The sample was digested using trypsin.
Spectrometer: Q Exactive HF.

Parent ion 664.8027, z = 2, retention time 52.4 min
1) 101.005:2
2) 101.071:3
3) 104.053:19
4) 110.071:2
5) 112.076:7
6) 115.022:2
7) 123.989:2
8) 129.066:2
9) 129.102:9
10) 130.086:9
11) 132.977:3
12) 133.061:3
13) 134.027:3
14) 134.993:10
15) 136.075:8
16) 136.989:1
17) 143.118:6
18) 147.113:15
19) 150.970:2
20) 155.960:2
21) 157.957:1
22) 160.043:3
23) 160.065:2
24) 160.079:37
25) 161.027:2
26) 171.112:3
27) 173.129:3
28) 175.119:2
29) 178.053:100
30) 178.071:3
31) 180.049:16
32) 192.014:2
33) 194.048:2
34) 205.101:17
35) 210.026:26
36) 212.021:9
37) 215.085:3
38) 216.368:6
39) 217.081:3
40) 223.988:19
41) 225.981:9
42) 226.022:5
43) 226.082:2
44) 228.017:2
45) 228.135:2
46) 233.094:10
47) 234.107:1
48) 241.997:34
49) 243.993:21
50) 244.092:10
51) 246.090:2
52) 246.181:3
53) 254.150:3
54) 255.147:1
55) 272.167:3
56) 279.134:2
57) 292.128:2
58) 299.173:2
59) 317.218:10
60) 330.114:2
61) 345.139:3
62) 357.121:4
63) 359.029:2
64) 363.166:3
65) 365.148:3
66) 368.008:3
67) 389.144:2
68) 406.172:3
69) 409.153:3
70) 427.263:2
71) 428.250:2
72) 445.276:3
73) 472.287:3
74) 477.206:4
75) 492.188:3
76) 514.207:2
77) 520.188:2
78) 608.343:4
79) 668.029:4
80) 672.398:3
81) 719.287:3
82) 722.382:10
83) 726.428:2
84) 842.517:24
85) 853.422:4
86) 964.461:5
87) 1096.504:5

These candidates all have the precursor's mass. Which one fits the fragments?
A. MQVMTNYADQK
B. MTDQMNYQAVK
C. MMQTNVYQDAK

Answer B: MTDQMNYQAVK. Matched b and y ions: 1 for A, 9 for B and 2 for C.

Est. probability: 0.99
Ion assignments:
101.071 → immonium Q
104.053 → immonium M
129.102 → y1-H2O
130.086 → y1-NH3
136.075 → immonium Y
147.113 → y1
205.101 → a2
215.085 → b2-H2O
233.094 → b2
246.181 → y2
299.173 → internal-QAV
317.218 → y3
330.114 → b3-H2O
345.139 → internal-TDQ
363.166 → internal-YQA
406.172 → internal-NYQ
409.153 → internal-MNY
427.263 → y4-H2O
428.250 → y4-NH3
445.276 → y4
477.206 → internal-NYQA
608.343 → y5
722.382 → y6
853.422 → y7
964.461 → y8-NH3
1096.504 → y9